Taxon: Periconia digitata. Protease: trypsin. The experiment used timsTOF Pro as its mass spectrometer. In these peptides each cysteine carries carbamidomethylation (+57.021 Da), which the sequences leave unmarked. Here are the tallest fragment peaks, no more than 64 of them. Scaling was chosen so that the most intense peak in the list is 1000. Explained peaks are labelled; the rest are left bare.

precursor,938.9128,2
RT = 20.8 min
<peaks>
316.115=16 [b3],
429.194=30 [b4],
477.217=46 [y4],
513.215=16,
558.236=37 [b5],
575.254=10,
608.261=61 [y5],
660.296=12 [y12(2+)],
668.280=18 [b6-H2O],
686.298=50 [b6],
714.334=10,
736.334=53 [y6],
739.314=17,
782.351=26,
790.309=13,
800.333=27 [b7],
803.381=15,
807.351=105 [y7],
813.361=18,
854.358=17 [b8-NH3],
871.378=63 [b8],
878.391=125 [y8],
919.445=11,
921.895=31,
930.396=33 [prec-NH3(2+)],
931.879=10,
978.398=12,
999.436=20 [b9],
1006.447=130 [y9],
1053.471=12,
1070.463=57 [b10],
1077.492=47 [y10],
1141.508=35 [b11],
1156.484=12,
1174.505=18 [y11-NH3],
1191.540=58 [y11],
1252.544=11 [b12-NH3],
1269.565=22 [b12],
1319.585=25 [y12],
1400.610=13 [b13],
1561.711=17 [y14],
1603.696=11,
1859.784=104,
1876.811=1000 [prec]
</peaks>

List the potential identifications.
#1 ADELEQNAQAAQMGNMR (prob. 99%)

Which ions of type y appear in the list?
y4, y5, y6, y7, y8, y9, y10, y11, y12 and y14.